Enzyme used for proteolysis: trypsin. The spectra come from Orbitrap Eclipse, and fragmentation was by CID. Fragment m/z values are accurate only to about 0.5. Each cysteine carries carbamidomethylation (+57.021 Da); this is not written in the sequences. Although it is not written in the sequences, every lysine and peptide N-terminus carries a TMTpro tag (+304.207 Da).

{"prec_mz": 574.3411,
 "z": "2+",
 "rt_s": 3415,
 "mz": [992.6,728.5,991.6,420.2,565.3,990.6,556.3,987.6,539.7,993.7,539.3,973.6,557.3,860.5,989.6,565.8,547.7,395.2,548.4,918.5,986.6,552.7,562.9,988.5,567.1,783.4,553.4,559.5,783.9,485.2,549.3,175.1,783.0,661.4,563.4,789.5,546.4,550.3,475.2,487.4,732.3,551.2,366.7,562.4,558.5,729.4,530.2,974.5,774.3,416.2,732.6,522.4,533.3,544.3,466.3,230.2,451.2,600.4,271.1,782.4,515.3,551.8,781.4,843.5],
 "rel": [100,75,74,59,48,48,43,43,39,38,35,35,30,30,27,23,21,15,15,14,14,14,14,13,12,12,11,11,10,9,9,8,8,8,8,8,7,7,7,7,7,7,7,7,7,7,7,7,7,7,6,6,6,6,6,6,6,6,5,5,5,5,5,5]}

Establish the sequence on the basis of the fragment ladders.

The uncharged mass of the precursor at m/z 574.3411 (2+) is 1146.668 Da.

Reading the y ions from the C-terminus, with water plus a proton (19.018) as the start:
y1 175.1: +156.1 = R
y? 416.2: +241.1 = perhaps L/I + Q (order unknown)
y? 487.4: +71.2 = A
y? 600.4: +113.0 = L/I
y? 728.5: +128.1 = Q
From the last y ion to the whole peptide (MH+): 419.2 = D with the terminal +304.21

b series from the N-terminal end, starting value H+ (1.007):
b1 420.2: +419.2 = D with the terminal +304.21
b2 548.4: +128.2 = Q
b3 661.4: +113.0 = L/I
b4 732.3: +70.9 = A
b5 789.5: +57.2 = G
b6 860.5: +71.0 = A
b7 973.6: +113.1 = L/I
Final b -> MH+ less water: 156.1 = R

So the match is DQLAGALR, and its mass works out to 1146.668 Da. The mass differences alone cannot distinguish L from I.

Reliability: 99%
Annotation: 175.1 y1 | 271.1 y2-NH3 | 416.2 y4 | 420.2 b1 | 487.4 y5 | 530.2 b2-H2O | 548.4 b2 | 565.3 precursor-H2O 2+ | 600.4 y6 | 661.4 b3 | 728.5 y7 | 729.4 y7 isotope | 732.3 b4 | 789.5 b5 | 843.5 b6-NH3 | 860.5 b6 | 973.6 b7 | 974.5 b7 isotope